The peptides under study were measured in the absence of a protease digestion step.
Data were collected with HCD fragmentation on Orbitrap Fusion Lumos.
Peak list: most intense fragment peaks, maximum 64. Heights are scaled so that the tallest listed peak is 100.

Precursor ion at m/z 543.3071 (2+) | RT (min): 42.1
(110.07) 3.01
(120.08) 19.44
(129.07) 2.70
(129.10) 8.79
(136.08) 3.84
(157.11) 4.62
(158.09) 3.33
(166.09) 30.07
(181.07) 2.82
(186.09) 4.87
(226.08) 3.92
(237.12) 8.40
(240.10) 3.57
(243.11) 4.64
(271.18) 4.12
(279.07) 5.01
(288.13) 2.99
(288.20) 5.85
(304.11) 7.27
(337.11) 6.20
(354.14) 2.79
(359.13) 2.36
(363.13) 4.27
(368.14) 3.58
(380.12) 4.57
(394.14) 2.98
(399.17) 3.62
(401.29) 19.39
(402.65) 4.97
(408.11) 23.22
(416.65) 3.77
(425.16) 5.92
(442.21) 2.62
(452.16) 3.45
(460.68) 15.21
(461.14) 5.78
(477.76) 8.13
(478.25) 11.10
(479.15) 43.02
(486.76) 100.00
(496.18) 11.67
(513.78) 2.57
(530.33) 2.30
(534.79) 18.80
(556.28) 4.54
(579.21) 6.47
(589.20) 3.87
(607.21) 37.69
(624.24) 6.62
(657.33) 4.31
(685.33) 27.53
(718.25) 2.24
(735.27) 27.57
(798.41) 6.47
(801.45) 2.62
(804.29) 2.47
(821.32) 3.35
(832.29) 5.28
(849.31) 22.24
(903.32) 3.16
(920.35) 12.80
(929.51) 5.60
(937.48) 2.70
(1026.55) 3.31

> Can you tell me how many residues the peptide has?
Length: 9 residues.

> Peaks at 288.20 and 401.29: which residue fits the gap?
That is a gap of 113.09, so it matches leucine or isoleucine (L/I) (residue mass 113.08).

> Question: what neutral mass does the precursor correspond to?
The neutral mass is 1084.600 Da, from (m/z − 1.00728) × 2.

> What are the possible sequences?
RQAAEEIRI
Match confidence: near certain

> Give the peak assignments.
288.20: y2
401.29: y3
530.33: y4
801.45: y7
929.51: y8
556.28: b5
685.33: b6
798.41: b7
477.76: b8 2+
271.18: y2-NH3
937.48: b8-NH3
657.33: a6
534.79: prec-NH3 2+

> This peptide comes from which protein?
Dual specificity tyrosine-phosphorylation-regulated kinase 2 (DYRK2, Q92630), residues 261 to 269; it is shared, with other genes numbering 1.

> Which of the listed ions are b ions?
b5, b6, b7 and b8.

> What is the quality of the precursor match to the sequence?
That is an error of +0.7 ppm, since the calculated m/z is 543.3067.

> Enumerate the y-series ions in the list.
y2, y3, y4, y7 and y8.